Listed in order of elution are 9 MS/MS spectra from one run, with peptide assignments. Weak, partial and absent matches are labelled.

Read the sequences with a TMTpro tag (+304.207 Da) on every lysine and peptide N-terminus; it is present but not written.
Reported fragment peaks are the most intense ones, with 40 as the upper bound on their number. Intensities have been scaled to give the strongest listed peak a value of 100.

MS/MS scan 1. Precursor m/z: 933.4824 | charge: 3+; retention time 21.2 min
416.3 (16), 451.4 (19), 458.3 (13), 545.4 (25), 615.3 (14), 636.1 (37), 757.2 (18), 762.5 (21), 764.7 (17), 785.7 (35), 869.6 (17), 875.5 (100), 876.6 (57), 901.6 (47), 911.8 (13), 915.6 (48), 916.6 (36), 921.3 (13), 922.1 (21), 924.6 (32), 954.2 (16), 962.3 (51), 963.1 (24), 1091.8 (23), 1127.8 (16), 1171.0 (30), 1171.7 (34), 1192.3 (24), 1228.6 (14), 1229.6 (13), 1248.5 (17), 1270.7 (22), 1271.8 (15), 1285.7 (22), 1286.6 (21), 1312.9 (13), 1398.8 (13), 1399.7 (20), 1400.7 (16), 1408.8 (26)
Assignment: QNSQLPAQVQN[Deamidated]GPSQEELEIQR (40%); QNSQLPAQVQNGPSQ[Deamidated]EELEIQR (40%); none of these (20%)
Matched peaks (first sequence): 416.3 y3 | 545.4 y4 | 916.6 y7 | 1228.6 y10 | 1285.7 y11 | 764.7 y13(2+) | 962.3 y17(2+) | 762.5 b4 | 875.5 b5 | 1171.7 b8 | 1270.7 b9 | 636.1 b9(2+) | 1398.8 b10 | 785.7 b12(2+) | 1127.8 b18(2+) | 1192.3 b19(2+) | 1312.9 b21(2+) | 876.6 b5 isotope | 1229.6 y10 isotope | 1271.8 b9 isotope | 1286.6 y11 isotope

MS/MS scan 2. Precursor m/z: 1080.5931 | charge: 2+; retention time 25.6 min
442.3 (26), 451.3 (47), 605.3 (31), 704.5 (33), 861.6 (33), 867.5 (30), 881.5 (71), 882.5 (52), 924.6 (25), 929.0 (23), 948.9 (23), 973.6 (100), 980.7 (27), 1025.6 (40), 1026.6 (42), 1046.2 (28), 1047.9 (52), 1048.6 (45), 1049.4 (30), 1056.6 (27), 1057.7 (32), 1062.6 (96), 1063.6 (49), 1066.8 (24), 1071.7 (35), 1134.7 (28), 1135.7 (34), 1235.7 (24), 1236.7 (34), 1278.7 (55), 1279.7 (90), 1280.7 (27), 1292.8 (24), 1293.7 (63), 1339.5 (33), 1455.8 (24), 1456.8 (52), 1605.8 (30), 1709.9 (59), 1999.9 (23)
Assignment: HYVYGPLPQSFDK via the M+1 peak (95%)
Matched peaks: 451.3 y1 | 1025.6 y6 | 1235.7 y8 | 1292.8 y9 | 1455.8 y10 | 442.3 b1 | 605.3 b2 | 704.5 b3 | 867.5 b4 | 924.6 b5 | 1134.7 b7

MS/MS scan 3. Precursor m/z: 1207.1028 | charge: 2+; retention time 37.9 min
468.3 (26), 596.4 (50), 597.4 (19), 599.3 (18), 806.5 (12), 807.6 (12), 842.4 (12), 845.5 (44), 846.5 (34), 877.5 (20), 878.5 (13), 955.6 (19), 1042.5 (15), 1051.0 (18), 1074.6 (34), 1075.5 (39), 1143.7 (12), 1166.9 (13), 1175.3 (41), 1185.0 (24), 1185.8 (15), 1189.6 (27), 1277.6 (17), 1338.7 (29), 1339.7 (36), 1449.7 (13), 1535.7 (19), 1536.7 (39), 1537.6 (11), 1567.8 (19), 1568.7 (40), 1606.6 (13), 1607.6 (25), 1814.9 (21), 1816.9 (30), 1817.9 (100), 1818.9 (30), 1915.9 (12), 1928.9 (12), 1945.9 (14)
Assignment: YQPLASTASDN[Deamidated]DFVTPEPR (90%)
Matched peaks: 599.3 y5 | 845.5 y7 | 1075.5 y9 | 1277.6 y11 | 1449.7 y13 | 1536.7 y14 | 1607.6 y15 | 1817.9 y17 | 1945.9 y18 | 468.3 b1 | 596.4 b2 | 806.5 b4 | 877.5 b5 | 1338.7 b10 | 1568.7 b12 | 1814.9 b14 | 1915.9 b15 | 1928.9 y18-NH3 | 597.4 b2 isotope | 878.5 b5 isotope | 1537.6 y14 isotope | 1818.9 y17 isotope

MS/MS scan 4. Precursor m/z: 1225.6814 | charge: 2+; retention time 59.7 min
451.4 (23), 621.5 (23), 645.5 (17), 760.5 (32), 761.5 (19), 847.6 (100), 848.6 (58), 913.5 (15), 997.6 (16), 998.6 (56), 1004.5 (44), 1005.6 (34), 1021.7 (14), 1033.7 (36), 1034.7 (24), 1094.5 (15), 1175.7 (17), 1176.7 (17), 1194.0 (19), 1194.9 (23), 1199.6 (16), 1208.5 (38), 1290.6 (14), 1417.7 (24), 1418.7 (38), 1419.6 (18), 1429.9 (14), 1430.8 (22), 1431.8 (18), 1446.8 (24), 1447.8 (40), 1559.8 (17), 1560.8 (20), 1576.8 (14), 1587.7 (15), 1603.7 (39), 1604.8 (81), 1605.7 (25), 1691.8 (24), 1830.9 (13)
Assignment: TAVWEEGPGGELVIQQ[Deamidated]K (30%); TAVWEEGPGGELVIQ[Deamidated]QK (20%); TAVWEEGPGGELVIQQK via the M+1 peak (5%); none of these (45%)
Matched peaks (first sequence): 451.4 y1 | 1033.7 y6 | 1430.8 y11 | 1559.8 y12 | 1417.7 b11 | 1034.7 y6 isotope | 1431.8 y11 isotope | 1560.8 y12 isotope

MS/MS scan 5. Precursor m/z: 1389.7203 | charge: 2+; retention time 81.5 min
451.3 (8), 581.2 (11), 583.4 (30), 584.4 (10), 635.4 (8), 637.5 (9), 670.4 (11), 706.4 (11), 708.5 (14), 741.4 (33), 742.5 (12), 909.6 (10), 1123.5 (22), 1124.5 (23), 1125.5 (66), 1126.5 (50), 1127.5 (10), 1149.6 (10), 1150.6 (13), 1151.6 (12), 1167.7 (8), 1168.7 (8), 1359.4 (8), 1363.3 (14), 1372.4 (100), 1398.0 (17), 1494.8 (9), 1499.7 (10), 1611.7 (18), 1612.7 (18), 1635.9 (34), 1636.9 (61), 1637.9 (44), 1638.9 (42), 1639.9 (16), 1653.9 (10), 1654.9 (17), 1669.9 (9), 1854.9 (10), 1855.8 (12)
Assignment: no peptide assigned

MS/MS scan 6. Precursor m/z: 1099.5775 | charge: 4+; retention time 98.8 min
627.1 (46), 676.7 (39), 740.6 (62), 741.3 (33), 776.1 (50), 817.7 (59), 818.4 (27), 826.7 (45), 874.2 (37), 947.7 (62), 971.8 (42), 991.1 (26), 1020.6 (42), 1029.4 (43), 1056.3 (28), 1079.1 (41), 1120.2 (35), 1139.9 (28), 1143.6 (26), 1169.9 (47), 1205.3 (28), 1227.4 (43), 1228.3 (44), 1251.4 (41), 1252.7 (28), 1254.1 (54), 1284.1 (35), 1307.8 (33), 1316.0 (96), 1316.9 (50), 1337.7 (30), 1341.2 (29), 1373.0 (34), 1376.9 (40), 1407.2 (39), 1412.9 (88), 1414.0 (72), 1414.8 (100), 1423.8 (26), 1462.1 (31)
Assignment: KEEQEVQATLESEEVDLNAGLHGN[Deamidated]WTLENAK (35%); KEEQEVQATLESEEVDLNAGLHGNWTLEN[Deamidated]AK (30%); KEEQEVQATLESEEVDLN[Deamidated]AGLHGNWTLENAK (20%)
Matched peaks (first sequence): 1337.7 y9 | 1029.4 y16(2+) | 1079.1 y17(2+) | 1143.6 y18(2+) | 1373.0 y22(2+) | 1252.7 b5 | 627.1 b5(2+) | 676.7 b6(2+) | 740.6 b7(2+) | 776.1 b8(2+) | 826.7 b9(2+) | 947.7 b11(2+) | 991.1 b12(2+) | 1120.2 b14(2+) | 1169.9 b15(2+) | 1227.4 b16(2+) | 1284.1 b17(2+) | 1341.2 b18(2+) | 1139.9 b25(3+) | 1254.1 b28(3+) | 1205.3 b27-H2O(3+) or b27-NH3(3+) | 1316.0 y21(2+) or b30(3+)

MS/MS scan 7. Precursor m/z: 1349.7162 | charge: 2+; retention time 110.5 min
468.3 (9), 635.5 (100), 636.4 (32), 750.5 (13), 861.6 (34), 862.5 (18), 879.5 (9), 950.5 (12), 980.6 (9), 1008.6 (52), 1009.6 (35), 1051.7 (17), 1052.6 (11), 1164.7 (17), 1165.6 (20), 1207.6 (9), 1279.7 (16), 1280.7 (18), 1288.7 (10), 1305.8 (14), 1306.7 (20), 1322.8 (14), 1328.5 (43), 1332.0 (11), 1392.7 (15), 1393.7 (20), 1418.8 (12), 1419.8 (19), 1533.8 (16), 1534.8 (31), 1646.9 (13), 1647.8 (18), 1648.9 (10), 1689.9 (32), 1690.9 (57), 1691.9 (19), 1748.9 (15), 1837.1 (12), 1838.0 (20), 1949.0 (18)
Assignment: YYTEFPTVLDITAEDPSK via the M+1 peak (99%)
Matched peaks: 635.5 y3 | 750.5 y4 | 879.5 y5 | 950.5 y6 | 1051.7 y7 | 1164.7 y8 | 1279.7 y9 | 1392.7 y10 | 1689.9 y13 | 1837.1 y14 | 468.3 b1 | 861.6 b4 | 1008.6 b5 | 1305.8 b8 | 1418.8 b9 | 1533.8 b10 | 1646.9 b11 | 1949.0 y15-NH3 | 1288.7 b8-NH3 | 980.6 a5 | 636.4 y3 isotope | 1009.6 b5 isotope | 1052.6 y7 isotope

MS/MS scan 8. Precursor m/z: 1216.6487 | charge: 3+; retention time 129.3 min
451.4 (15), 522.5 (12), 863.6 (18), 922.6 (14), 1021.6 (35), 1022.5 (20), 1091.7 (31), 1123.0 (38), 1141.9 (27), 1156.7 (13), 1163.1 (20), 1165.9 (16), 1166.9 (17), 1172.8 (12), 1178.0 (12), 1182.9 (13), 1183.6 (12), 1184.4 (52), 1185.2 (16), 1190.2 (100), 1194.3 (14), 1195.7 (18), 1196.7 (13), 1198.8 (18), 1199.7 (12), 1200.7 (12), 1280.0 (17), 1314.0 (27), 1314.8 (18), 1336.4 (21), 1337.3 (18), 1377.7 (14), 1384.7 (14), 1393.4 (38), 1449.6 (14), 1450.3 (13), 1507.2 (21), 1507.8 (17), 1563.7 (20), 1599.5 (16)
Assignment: MADHYVPVPGGPNNNNYAN[Deamidated]VELILDIAK (20%); MADHYVPVPGGPNN[Deamidated]NNYANVELILDIAK (15%); MADHYVPVPGGPNNN[Deamidated]NYANVELILDIAK (15%); MADHYVPVPGGPN[Deamidated]NNNYANVELILDIAK (15%); none of these (35%)
Matched peaks (first sequence): 451.4 y1 | 522.5 y2 | 863.6 y5 | 922.6 b5 | 1021.6 b6 | 1280.0 b21(2+) | 1393.4 b23(2+) | 1449.6 b24(2+) | 1507.2 b25(2+) | 1563.7 b26(2+) | 1599.5 b27(2+) | 1022.5 b6 isotope

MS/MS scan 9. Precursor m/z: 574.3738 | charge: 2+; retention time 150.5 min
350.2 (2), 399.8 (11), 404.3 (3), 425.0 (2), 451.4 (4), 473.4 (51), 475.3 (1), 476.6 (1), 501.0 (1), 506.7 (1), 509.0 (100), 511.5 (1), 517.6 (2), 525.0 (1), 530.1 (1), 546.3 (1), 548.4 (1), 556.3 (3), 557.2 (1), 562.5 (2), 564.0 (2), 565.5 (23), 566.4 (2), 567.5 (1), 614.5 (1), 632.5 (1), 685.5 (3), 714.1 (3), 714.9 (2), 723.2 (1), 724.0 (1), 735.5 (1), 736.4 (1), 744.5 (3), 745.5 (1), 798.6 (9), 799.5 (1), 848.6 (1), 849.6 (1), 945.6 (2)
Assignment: VPLALFAL (80%); none of these (20%)
Matched peaks: 350.2 y3 | 744.5 y7 | 404.3 b1 | 685.5 b4 | 798.6 b5 | 473.4 a2 | 565.5 p-H2O(2+) | 745.5 y7 isotope | 799.5 b5 isotope

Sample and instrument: The sample was prepared from Homo sapiens. Trypsin digestion with RapiGest, TMTpro 16plex labelling, C18 SPE, Accucore150 column 180 min gradient, Orbitrap Fusion Lumos, MS3 TMT with real-time search. The sample: strain: HEK293T; material: cultured cells; extract: AHA-labelled newly synthesized proteins, streptavidin enrichment. The peptides result from digestion with trypsin. Fragment spectra were generated by CID and measured on Orbitrap Fusion Lumos. The fragment scans are low resolution (about ±0.5 m/z).